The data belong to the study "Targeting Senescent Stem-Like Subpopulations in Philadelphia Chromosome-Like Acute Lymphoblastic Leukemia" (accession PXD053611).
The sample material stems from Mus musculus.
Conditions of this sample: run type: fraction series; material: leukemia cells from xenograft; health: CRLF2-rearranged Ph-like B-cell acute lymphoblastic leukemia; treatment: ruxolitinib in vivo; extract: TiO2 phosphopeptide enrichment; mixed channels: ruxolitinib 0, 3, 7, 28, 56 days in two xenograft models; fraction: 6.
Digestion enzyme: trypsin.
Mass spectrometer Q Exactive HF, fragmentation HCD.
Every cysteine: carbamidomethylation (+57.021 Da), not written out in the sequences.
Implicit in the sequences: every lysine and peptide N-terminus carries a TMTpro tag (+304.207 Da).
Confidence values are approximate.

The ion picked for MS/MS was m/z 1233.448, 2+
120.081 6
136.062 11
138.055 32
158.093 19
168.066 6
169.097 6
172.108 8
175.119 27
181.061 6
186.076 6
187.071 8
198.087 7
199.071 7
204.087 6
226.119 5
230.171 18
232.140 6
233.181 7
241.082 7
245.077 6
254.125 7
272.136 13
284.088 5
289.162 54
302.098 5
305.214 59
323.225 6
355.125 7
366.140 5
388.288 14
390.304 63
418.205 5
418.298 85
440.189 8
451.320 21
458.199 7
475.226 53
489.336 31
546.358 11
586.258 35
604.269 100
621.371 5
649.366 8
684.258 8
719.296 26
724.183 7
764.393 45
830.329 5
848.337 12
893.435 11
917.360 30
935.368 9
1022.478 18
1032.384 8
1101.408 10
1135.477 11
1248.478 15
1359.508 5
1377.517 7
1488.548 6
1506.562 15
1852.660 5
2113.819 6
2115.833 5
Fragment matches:
175.119  y1
232.140  y2
289.162  y3
418.205  y4
475.226  y5
604.269  y6
719.296  y7
848.337  y8
418.298  b1
489.336  b2
649.366  b3
764.393  b4
893.435  b5
1022.478  b6
158.093  y1-NH3
272.136  y3-NH3
458.199  y5-NH3
586.258  y6-H2O
830.329  y8-H2O
917.360  y9-H3PO4
1032.384  y10-H3PO4
390.304  a1
621.371  a3
187.071  internal EG
245.077  internal DE
284.088  internal DEG-H2O
302.098  internal DEG
120.081  immonium F
305.214  tag ion
Matches:
1. IACDEEFS[Phospho]DS[Phospho]EDEGEGGR [0.90]
Modifications: phosphorylation on S8 and phosphorylation on S10; Chemical formula: C86[13C]7H143N23[15N]2O47P2S; Calculated monoisotopic mass: 2464.8940 Da; Matched intensity: 70%; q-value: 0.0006; Measured neutral mass: 2464.881 Da